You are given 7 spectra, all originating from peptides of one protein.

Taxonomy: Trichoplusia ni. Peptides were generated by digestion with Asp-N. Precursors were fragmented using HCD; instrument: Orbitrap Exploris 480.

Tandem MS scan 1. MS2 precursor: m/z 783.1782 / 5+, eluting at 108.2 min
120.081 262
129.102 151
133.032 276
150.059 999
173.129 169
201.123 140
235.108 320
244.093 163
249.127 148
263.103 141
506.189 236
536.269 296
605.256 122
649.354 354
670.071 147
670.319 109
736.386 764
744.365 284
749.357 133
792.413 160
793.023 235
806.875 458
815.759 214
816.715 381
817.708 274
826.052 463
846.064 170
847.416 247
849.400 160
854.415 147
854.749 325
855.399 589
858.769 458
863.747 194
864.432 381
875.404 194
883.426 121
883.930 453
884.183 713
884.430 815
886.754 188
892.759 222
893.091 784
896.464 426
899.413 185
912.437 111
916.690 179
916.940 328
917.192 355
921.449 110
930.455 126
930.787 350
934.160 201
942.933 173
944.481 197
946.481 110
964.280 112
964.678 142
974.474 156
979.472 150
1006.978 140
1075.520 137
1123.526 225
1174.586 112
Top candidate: DFQDVKFFENRAN[Deamidated]GQSKGFC[Carbamidomethyl]VISLGSDQSIRMVM (probable, 85%); or DFQDVKFFEN[Deamidated]RANGQSKGFC[Carbamidomethyl]VISLGSDQSIRMVM (unlikely, 10%)
Peak assignments under the best match:
| m/z | ion |
|---|---|
| 150.059 | y1 |
| 249.127 | y2 |
| 536.269 | y4 |
| 649.354 | y5 |
| 736.386 | y6 |
| 979.472 | y8 |
| 1123.526 | y10 |
| 263.103 | b2 |
| 506.189 | b4 |
| 605.256 | b5 |
| 749.357 | b12^2 |
| 806.875 | b13^2 |
| 899.413 | b15^2 |
| 942.933 | b16^2 |
| 1006.978 | b17^2 |
| 793.023 | b20^3 |
| 826.052 | b21^3 |
| 863.747 | b22^3 |
| 892.759 | b23^3 |
| 930.455 | b24^3 |
| 847.416 | y7-NH3 |
| 235.108 | a2 |
| 173.129 | internal IS-CO |
| 201.123 | internal IS |
| 244.093 | internal QD |
| 120.081 | imm(F) |
| 930.787 | b24^3 13C |

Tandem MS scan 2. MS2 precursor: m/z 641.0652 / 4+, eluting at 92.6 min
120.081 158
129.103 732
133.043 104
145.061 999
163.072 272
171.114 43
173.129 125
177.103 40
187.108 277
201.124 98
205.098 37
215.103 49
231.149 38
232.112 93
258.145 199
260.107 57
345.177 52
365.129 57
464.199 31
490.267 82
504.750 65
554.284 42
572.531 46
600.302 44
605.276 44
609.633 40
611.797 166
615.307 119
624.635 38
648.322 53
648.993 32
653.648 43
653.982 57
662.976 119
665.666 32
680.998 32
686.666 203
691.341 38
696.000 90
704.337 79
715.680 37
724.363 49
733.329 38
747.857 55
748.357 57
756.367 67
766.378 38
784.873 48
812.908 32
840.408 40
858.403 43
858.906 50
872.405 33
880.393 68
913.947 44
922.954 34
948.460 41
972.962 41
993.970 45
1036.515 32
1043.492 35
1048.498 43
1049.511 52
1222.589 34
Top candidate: DVKFFENRAN[Deamidated]GQSKGFC[Carbamidomethyl]VISLGS (probable, 95%)
Peak assignments:
| m/z | ion |
|---|---|
| 163.072 | y2 |
| 691.341 | y19^3 |
| 215.103 | b2 |
| 490.267 | b4 |
| 766.378 | b6 |
| 1036.515 | b8 |
| 554.284 | b9^2 |
| 1222.589 | b10 |
| 611.797 | b10^2 |
| 704.337 | b12^2 |
| 747.857 | b13^2 |
| 840.408 | b15^2 |
| 913.947 | b16^2 |
| 609.633 | b16^3 |
| 993.970 | b17^2 |
| 662.976 | b17^3 |
| 1043.492 | b18^2 |
| 696.000 | b18^3 |
| 145.061 | y2-H2O |
| 258.145 | y3-H2O |
| 345.177 | y4-H2O |
| 187.108 | a2 |
| 171.114 | internal LG |
| 173.129 | internal IS-CO |
| 177.103 | internal GF-CO |
| 201.124 | internal IS |
| 205.098 | internal GF |
| 232.112 | internal C[Carbamidomethyl]V-CO |
| 260.107 | internal C[Carbamidomethyl]V |
| 365.129 | internal GFC[Carbamidomethyl] |
| 464.199 | internal GFC[Carbamidomethyl]V |
| 120.081 | imm(F) |
| 133.043 | imm(C(cam)) |
| 748.357 | b13^2 13C |

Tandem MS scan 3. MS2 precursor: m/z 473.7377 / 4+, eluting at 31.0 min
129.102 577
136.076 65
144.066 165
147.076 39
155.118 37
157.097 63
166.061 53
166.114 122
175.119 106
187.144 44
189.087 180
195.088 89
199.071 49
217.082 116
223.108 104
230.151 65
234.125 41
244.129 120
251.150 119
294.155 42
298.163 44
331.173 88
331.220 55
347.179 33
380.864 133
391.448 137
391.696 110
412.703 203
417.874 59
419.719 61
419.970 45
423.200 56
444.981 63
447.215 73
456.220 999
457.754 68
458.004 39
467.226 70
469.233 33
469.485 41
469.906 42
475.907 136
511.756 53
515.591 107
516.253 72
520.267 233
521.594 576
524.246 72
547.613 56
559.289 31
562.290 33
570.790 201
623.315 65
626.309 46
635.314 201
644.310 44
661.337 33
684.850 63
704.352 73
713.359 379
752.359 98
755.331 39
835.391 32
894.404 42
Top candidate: DTLHGVETKSYGSGERR (confident, 99%)
Peak assignments:
| m/z | ion |
|---|---|
| 175.119 | y1 |
| 331.220 | y2 |
| 166.114 | y2^2 |
| 661.337 | y6 |
| 331.173 | y6^2 |
| 412.703 | y7^2 |
| 456.220 | y8^2 |
| 520.267 | y9^2 |
| 347.179 | y9^3 |
| 570.790 | y10^2 |
| 380.864 | y10^3 |
| 635.314 | y11^2 |
| 684.850 | y12^2 |
| 713.359 | y13^2 |
| 475.907 | y13^3 |
| 521.594 | y14^3 |
| 391.448 | y14^4 |
| 559.289 | y15^3 |
| 419.719 | y15^4 |
| 444.981 | y16^4 |
| 217.082 | b2 |
| 467.226 | b4 |
| 524.246 | b5 |
| 623.315 | b6 |
| 752.359 | b7 |
| 644.310 | y6-NH3 |
| 894.404 | y8-NH3 |
| 447.215 | y8-H2O^2 |
| 511.756 | y9-NH3^2 |
| 626.309 | y11-H2O^2 |
| 704.352 | y13-H2O^2 |
| 199.071 | b2-H2O |
| 835.391 | b8-H2O |
| 189.087 | a2 |
| 469.233 | prec-H2O^4 |
| 469.485 | prec-NH3^4 |
| 129.102 | internal GV-CO |
| 157.097 | internal GV |
| 195.088 | internal HG |
| 230.151 | internal TK |
| 251.150 | internal LH |
| 294.155 | internal HGV |
| 423.200 | internal HGVE |
| 136.076 | imm(Y) |
| 391.696 | y14^4 13C |
| 419.970 | y15^4 13C |

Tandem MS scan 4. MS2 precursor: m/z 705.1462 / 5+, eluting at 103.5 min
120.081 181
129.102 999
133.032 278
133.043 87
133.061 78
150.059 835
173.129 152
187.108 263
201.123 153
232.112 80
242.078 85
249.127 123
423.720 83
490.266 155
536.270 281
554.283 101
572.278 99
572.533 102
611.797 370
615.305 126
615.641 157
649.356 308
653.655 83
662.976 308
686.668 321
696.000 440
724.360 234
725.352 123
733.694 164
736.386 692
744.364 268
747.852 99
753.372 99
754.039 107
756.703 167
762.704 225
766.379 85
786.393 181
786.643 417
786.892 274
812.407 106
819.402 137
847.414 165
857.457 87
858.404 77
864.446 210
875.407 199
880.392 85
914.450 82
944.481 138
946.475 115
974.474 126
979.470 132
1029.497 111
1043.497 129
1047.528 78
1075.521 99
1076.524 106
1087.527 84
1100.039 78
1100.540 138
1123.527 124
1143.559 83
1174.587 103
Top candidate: DVKFFENRAN[Deamidated]GQSKGFC[Carbamidomethyl]VISLGSDQSIRMVM (probable, 95%)
Peak assignments:
| m/z | ion |
|---|---|
| 150.059 | y1 |
| 249.127 | y2 |
| 536.270 | y4 |
| 649.356 | y5 |
| 736.386 | y6 |
| 864.446 | y7 |
| 979.470 | y8 |
| 1123.527 | y10 |
| 490.266 | b4 |
| 766.379 | b6 |
| 554.283 | b9^2 |
| 611.797 | b10^2 |
| 747.852 | b13^2 |
| 662.976 | b17^3 |
| 1043.497 | b18^2 |
| 696.000 | b18^3 |
| 1100.039 | b19^2 |
| 733.694 | b19^3 |
| 1143.559 | b20^2 |
| 762.704 | b20^3 |
| 819.402 | b22^3 |
| 847.414 | y7-NH3 |
| 423.720 | y7-H2O^2 |
| 187.108 | a2 |
| 173.129 | internal IS-CO |
| 201.123 | internal IS |
| 120.081 | imm(F) |
| 133.043 | imm(C(cam)) |
| 1100.540 | b19^2 13C |

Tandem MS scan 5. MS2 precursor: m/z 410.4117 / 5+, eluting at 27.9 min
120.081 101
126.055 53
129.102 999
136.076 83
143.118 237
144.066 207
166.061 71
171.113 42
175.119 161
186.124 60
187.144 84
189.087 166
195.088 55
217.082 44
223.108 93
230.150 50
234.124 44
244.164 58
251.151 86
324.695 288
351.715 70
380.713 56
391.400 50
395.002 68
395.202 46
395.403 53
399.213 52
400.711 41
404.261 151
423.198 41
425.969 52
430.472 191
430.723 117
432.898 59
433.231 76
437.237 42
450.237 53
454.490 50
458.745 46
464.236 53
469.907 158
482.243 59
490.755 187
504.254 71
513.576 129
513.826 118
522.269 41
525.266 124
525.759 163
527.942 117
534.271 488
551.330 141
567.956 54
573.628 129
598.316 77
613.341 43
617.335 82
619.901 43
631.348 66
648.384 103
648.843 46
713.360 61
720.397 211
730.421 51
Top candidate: DTLHGVETKSYGSGERRR (confident, 99%)
Peak assignments:
| m/z | ion |
|---|---|
| 175.119 | y1 |
| 244.164 | y3^2 |
| 380.713 | y6^2 |
| 490.755 | y8^2 |
| 534.271 | y9^2 |
| 598.316 | y10^2 |
| 399.213 | y10^3 |
| 648.843 | y11^2 |
| 432.898 | y11^3 |
| 713.360 | y12^2 |
| 527.942 | y14^3 |
| 573.628 | y15^3 |
| 217.082 | b2 |
| 400.711 | y7-NH3^2 |
| 525.266 | y9-H2O^2 |
| 482.243 | b9-H2O^2 |
| 525.759 | b10-H2O^2 |
| 189.087 | a2 |
| 423.198 | internal HGVE |
| 136.076 | imm(Y) |
| 433.231 | y11^3 13C |

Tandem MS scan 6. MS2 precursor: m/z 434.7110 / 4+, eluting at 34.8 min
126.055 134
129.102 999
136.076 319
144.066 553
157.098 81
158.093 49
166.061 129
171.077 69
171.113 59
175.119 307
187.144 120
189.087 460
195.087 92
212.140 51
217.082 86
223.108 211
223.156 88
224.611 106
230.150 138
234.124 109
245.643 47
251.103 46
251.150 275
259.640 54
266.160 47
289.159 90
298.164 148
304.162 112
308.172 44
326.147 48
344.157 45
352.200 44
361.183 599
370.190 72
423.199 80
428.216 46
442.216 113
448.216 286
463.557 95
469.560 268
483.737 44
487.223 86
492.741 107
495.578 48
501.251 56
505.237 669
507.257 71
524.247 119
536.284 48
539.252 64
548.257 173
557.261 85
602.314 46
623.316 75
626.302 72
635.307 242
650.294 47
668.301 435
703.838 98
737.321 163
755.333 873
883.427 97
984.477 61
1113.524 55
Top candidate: DTLHGVETKSYGSGER (confident, 99%)
Peak assignments:
| m/z | ion |
|---|---|
| 175.119 | y1 |
| 304.162 | y2 |
| 361.183 | y3 |
| 448.216 | y4 |
| 224.611 | y4^2 |
| 505.237 | y5 |
| 668.301 | y6 |
| 755.333 | y7 |
| 883.427 | y8 |
| 442.216 | y8^2 |
| 984.477 | y9 |
| 492.741 | y9^2 |
| 1113.524 | y10 |
| 557.261 | y10^2 |
| 635.307 | y12^2 |
| 703.838 | y13^2 |
| 469.560 | y13^3 |
| 507.257 | y14^3 |
| 217.082 | b2 |
| 524.247 | b5 |
| 623.316 | b6 |
| 158.093 | y1-NH3 |
| 344.157 | y3-NH3 |
| 487.223 | y5-H2O |
| 650.294 | y6-H2O |
| 737.321 | y7-H2O |
| 483.737 | y9-H2O^2 |
| 548.257 | y10-H2O^2 |
| 626.302 | y12-H2O^2 |
| 189.087 | a2 |
| 129.102 | internal GV-CO |
| 157.098 | internal GV |
| 195.087 | internal HG |
| 212.140 | internal TK-H2O |
| 223.108 | internal SY-CO |
| 223.156 | internal LH-CO |
| 230.150 | internal TK |
| 251.103 | internal SY |
| 251.150 | internal LH |
| 308.172 | internal LHG |
| 352.200 | internal TLH |
| 423.199 | internal HGVE |
| 136.076 | imm(Y) |

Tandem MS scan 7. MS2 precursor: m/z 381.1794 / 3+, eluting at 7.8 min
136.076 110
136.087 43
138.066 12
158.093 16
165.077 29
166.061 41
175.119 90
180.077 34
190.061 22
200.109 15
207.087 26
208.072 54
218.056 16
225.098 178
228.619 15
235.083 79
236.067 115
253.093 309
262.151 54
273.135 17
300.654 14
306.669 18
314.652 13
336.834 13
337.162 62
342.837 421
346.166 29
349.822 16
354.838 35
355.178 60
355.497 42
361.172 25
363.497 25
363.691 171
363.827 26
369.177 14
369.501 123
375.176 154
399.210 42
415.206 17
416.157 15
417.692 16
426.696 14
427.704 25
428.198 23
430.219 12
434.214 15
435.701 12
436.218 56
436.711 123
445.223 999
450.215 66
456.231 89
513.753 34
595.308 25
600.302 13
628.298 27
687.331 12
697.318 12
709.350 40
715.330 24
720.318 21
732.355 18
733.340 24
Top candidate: DHYNRGHSR (confident, 99%)
Peak assignments:
| m/z | ion |
|---|---|
| 175.119 | y1 |
| 262.151 | y2 |
| 399.210 | y3 |
| 200.109 | y3^2 |
| 456.231 | y4 |
| 228.619 | y4^2 |
| 306.669 | y5^2 |
| 363.691 | y6^2 |
| 445.223 | y7^2 |
| 513.753 | y8^2 |
| 342.837 | y8^3 |
| 253.093 | b2 |
| 416.157 | b3 |
| 158.093 | y1-NH3 |
| 595.308 | y5-NH3 |
| 709.350 | y6-NH3 |
| 355.178 | y6-NH3^2 |
| 436.218 | y7-H2O^2 |
| 436.711 | y7-NH3^2 |
| 235.083 | b2-H2O |
| 225.098 | a2 |
| 375.176 | prec-H2O^3 |
| 434.214 | internal YNR |
| 136.076 | imm(Y) |

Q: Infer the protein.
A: Cleavage and polyadenylation specificity factor subunit 6 (LOC113500207, A0A7E5W943).

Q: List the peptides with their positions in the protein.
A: DFQDVKFFENRANGQSKGFCVISLGSDQSIRMVM (111-144), DVKFFENRANGQSKGFCVISLGS (114-136), DVKFFENRANGQSKGFCVISLGSDQSIRMVM (114-144), DTLHGVETKSYGSGER (585-600), DTLHGVETKSYGSGERR (585-601), DTLHGVETKSYGSGERRR (585-602), DHYNRGHSR (677-685).

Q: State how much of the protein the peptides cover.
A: Of the 745 residues in the protein, the peptides cover 61, or 8%.